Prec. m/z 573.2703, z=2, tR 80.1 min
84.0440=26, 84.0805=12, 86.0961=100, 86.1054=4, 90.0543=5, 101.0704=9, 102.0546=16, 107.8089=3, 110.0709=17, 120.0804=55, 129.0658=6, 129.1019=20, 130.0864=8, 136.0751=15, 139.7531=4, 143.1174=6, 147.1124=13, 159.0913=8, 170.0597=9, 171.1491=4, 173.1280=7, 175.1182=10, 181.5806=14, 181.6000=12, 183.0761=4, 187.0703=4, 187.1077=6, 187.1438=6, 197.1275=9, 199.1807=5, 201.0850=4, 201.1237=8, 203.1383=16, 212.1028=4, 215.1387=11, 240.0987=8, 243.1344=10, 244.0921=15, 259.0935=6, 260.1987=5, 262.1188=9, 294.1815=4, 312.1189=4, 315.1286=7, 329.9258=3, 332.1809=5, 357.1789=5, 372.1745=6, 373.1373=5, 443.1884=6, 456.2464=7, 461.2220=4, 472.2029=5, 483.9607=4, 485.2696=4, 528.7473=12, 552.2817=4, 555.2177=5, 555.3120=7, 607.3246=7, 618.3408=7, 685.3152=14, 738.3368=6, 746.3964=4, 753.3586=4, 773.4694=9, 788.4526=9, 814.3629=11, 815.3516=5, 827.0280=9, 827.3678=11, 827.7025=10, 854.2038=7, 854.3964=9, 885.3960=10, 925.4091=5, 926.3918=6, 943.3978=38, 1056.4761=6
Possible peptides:
- GADQAELEEIA | 98%
Elemental formula: C47H76N12O21 | Error: +1.1 ppm | Share of listed intensity explained: 36% | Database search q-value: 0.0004 | Species: Homo sapiens | Measured neutral mass: 1144.526 Da | Stretches of unproven order: G1-A2, Q4-A5, E6-L7
What each peak is: {"imm. E-H2O": 84.0440, "imm. L/I": 86.0961, "y1": 90.0543, "a2": 101.0704, "imm. E": 102.0546, "b2": 129.0658, "y2": 203.1383, "b3": 244.0921, "int. ADQ": 315.1286, "y3": 332.1809, "int. ELE": 372.1745, "b5": 443.1884, "y4": 461.2220, "b7": 685.3152, "b8": 814.3629, "b9": 943.3978, "b10": 1056.4761}

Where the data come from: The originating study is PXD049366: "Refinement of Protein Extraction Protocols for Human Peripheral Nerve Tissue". The sample originates from Homo sapiens. The sample: material: sural nerve tissue, fresh frozen; extract: RIPA buffer then 8 M urea, Bullet Blender; dose: 10000 µg tissue. Digestion was done with trypsin. Spectra were recorded on Orbitrap Eclipse using HCD fragmentation.